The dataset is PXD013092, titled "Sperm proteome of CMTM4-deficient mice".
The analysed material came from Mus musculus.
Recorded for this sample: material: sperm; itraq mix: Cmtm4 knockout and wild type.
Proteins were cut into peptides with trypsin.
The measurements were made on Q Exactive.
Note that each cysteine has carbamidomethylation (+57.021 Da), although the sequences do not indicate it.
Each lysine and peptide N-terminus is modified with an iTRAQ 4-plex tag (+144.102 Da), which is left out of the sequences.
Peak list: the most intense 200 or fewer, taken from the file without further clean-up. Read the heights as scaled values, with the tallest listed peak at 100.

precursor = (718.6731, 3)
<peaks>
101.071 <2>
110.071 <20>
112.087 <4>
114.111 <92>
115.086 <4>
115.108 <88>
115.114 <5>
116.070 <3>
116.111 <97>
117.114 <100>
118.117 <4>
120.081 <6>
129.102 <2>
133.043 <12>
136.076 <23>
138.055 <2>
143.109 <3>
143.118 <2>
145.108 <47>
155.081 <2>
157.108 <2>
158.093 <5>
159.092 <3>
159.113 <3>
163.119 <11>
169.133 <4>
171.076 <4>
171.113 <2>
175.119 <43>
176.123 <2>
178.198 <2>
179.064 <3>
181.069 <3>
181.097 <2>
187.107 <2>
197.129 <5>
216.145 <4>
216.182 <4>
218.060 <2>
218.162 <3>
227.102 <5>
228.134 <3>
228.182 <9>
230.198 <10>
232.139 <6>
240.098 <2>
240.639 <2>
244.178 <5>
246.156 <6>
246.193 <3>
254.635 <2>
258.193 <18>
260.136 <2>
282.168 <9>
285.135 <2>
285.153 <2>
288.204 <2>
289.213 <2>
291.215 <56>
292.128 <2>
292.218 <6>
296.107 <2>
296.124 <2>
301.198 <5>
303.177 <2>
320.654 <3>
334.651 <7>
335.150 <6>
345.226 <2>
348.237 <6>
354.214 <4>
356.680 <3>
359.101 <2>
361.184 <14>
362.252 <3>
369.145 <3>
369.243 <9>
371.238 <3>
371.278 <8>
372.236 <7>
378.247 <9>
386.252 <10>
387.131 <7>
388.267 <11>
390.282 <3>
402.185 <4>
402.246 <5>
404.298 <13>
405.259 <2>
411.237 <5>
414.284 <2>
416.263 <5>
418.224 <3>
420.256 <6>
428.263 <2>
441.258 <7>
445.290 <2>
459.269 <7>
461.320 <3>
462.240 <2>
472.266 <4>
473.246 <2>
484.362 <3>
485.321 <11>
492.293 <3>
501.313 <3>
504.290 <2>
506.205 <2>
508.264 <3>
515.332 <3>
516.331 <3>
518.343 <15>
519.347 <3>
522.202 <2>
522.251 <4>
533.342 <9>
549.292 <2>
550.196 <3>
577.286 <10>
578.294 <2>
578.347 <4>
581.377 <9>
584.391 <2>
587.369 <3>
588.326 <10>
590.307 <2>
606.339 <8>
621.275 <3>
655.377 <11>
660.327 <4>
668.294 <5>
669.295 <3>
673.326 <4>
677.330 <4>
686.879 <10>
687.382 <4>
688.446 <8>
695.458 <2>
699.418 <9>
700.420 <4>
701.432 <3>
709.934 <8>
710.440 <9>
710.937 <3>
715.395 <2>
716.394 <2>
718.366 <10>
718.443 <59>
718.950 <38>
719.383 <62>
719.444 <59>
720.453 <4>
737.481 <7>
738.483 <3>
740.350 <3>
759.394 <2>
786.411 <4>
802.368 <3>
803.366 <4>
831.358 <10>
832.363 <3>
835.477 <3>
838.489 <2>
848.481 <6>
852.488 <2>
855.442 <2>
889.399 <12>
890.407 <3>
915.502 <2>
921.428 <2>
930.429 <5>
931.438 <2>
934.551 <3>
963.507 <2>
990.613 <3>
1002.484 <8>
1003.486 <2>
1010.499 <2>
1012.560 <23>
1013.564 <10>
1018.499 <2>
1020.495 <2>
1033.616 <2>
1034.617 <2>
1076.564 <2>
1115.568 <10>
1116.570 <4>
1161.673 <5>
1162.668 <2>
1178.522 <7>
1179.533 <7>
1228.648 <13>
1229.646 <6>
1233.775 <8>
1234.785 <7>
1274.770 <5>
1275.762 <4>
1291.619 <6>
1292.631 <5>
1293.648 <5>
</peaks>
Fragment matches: 291.22 is y1, 404.30 is y2, 518.34 is y3, 688.45 is y5, 848.48 is y6, 963.51 is y7, 282.17 is b1, 508.26 is b3, 254.64 is b3(2+), 668.29 is b4, 334.65 is b4(2+), 831.36 is b5, 930.43 is b6, 501.31 is y3-17, 473.25 is y7-18(2+), 803.37 is a5, 387.13 is internal-PEC, 550.20 is internal-PECY, 110.07 is Imm-H, 133.04 is Imm-C(cam), 136.08 is Imm-Y, 145.11 is intact tag, 114.11 is reporter ion, 115.11 is reporter ion, 115.11 is reporter ion, 116.11 is reporter ion, 117.11 is reporter ion, 118.12 is reporter ion iso1, 292.22 is y1 iso1, 519.35 is y3 iso1, 669.30 is b4 iso1, 832.36 is b5 iso1, 931.44 is b6 iso1
Candidate: HPECYVCTDCGINLK
Match confidence: almost certain
Elemental formula: C85[13C]6H144N24[15N]2O28S3; Precursor error: +1.3 ppm; Intensity explained: 40%; From protein: PDZ and LIM domain protein 1 (Pdlim1, O70400); Observed mass: 2152.997 Da